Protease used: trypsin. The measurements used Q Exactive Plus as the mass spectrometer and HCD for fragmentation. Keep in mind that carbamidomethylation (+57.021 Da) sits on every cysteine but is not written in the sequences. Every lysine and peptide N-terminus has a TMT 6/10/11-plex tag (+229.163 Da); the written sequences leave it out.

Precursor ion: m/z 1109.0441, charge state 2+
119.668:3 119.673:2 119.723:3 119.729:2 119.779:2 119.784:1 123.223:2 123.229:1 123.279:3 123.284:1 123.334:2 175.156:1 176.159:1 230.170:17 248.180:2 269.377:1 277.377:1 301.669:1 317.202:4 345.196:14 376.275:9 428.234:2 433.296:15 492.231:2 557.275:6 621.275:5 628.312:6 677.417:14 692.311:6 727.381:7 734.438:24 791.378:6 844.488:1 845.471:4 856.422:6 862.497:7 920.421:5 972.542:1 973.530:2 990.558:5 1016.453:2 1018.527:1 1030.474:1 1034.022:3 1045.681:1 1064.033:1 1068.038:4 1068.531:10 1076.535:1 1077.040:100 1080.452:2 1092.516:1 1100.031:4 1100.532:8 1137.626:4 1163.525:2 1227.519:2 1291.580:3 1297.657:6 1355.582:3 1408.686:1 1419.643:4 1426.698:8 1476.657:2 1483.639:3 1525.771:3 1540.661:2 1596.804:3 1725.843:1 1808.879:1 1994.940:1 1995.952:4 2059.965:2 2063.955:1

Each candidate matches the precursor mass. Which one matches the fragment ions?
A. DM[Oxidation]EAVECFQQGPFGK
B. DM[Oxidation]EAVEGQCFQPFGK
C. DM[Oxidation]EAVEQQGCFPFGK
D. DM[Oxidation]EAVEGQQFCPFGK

A
For the b and y ions, the match counts are 23 for A, 15 for B, 15 for C and 15 for D.

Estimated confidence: 99%
Annotated peaks: 376.275: y1, 433.296: y2, 677.417: y4, 734.438: y5, 862.497: y6, 990.558: y7, 1137.626: y8, 1297.657: y9, 1426.698: y10, 1525.771: y11, 1596.804: y12, 1725.843: y13, 345.196: b1, 492.231: b2, 621.275: b3, 692.311: b4, 791.378: b5, 920.421: b6, 1080.452: b7, 1227.519: b8, 1355.582: b9, 1483.639: b10, 1540.661: b11, 845.471: y6-NH3, 973.530: y7-NH3, 1408.686: y10-H2O, 1808.879: y14-CH4SO, 428.234: b2-CH4SO, 557.275: b3-CH4SO, 628.312: b4-CH4SO, 727.381: b5-CH4SO, 856.422: b6-CH4SO, 1016.453: b7-CH4SO, 1163.525: b8-CH4SO, 1291.580: b9-CH4SO, 1419.643: b10-CH4SO, 1476.657: b11-CH4SO, 317.202: a1, 1077.040: parent-CH4SO 2+, 1100.031: parent-H2O 2+, 1100.532: parent-NH3 2+, 230.170: intact tag